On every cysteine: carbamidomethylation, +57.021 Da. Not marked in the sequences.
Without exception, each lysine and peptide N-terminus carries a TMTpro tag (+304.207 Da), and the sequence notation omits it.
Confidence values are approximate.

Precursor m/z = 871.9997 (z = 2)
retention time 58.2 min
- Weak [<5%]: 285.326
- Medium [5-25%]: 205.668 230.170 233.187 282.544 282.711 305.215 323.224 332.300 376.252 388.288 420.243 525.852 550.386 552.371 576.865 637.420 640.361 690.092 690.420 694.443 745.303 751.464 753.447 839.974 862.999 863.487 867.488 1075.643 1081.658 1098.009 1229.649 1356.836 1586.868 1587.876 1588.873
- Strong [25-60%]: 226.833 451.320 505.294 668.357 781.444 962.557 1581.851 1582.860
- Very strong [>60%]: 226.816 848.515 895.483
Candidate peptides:
1. AEYLNPGGSVK, 99%
Calculated mass: 1741.9860 Da
Explained intensity: 54%
Bonds covered: 10 of 10
Protein match: CysM protein (cysM, Q6MM94)
Protein positions: 33-43
Taxon: Bdellovibrio bacteriovorus
Precursor neutral mass: 1741.985 Da
Annotation: 305.215 = whole tag, 376.252 = b1, 451.320 = y1, 505.294 = b2, 550.386 = y2, 637.420 = y3, 640.361 = a3, 668.357 = b3, 694.443 = y4, 751.464 = y5, 753.447 = a4, 781.444 = b4, 848.515 = y6, 862.999 = precursor-H2O++, 863.487 = precursor-NH3++, 867.488 = a5, 895.483 = b5, 962.557 = y7, 1075.643 = y8

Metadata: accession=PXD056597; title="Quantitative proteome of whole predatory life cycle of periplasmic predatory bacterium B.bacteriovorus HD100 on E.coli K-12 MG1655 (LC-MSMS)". The biological material was derived from Bdellovibrio bacteriovorus HD100. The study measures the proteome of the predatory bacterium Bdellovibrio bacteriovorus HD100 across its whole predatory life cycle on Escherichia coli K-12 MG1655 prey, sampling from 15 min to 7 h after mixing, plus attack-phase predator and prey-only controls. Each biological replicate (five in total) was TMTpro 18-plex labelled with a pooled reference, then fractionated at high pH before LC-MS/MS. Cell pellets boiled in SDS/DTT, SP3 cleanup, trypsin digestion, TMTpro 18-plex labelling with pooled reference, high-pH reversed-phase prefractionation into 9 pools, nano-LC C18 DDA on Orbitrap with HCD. Sample conditions: strain: HD100 and K-12 MG1655; material: cell pellet; genotype: wild type; medium: Ca/HEPES buffer. Enzymatic digestion was performed using trypsin. Spectrometer: Orbitrap Fusion Lumos.